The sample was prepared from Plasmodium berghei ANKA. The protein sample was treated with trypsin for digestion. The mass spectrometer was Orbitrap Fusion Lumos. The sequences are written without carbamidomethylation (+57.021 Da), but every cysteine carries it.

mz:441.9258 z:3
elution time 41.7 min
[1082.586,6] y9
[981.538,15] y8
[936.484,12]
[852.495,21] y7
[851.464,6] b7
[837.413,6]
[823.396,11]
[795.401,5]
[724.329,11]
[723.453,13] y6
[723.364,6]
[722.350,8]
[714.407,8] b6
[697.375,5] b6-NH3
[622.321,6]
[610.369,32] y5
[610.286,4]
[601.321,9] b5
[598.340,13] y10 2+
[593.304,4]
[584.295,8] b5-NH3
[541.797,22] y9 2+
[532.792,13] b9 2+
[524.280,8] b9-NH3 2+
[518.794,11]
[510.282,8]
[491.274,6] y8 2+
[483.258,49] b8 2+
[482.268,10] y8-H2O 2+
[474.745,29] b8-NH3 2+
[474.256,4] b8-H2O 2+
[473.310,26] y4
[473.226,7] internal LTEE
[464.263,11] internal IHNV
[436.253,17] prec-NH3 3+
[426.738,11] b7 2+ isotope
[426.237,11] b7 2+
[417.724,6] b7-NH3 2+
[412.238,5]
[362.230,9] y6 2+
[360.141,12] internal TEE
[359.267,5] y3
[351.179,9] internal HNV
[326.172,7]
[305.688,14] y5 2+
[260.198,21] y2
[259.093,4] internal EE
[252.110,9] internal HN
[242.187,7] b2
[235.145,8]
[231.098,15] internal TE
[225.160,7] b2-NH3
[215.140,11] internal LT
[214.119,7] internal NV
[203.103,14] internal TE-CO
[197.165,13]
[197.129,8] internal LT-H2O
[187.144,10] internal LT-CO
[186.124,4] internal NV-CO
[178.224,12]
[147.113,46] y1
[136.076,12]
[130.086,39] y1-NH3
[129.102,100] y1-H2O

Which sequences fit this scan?
KLTEEIHNVLK
P(correct): 99%